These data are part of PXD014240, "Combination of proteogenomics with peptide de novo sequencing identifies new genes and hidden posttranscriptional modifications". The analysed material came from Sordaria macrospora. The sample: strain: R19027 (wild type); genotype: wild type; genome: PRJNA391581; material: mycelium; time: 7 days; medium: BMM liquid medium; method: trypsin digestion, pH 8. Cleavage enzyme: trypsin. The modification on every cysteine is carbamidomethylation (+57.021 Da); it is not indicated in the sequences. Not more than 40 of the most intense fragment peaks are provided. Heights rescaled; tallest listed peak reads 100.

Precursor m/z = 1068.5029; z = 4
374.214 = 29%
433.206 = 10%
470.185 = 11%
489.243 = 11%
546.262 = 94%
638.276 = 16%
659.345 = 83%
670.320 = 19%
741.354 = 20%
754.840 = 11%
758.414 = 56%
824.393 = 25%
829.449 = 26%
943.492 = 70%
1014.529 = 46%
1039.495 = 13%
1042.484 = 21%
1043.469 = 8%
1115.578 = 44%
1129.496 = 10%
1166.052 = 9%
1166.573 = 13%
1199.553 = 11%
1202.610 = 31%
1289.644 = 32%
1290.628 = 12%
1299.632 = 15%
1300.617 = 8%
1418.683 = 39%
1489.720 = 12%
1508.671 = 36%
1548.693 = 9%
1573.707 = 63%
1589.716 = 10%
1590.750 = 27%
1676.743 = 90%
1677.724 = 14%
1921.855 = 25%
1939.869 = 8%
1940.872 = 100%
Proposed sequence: YTPAPQEDPDVHLDYAQPPPSYQATAESSTANAVLGDQAR
Estimated probability: 0.90
Modifications: none; Formula: C185H276N50O67; Monoisotopic mass: 4269.9727 Da; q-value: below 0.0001; Order taken from the database: Y1-A4, P5-Q17, P18-T25, Q38-R40
Fragment matches: 374.214 (y3), 489.243 (y4), 546.262 (y5), 659.345 (y6), 758.414 (y7), 829.449 (y8), 943.492 (y9), 1014.529 (y10), 1115.578 (y11), 1202.610 (y12), 1289.644 (y13), 1418.683 (y14), 1489.720 (y15), 1166.052 (y23²⁺), 433.206 (b4), 1940.872 (b17), 470.185 (internal-PQED), 638.276 (internal-PAPQED), 670.320 (internal-PPPSYQ)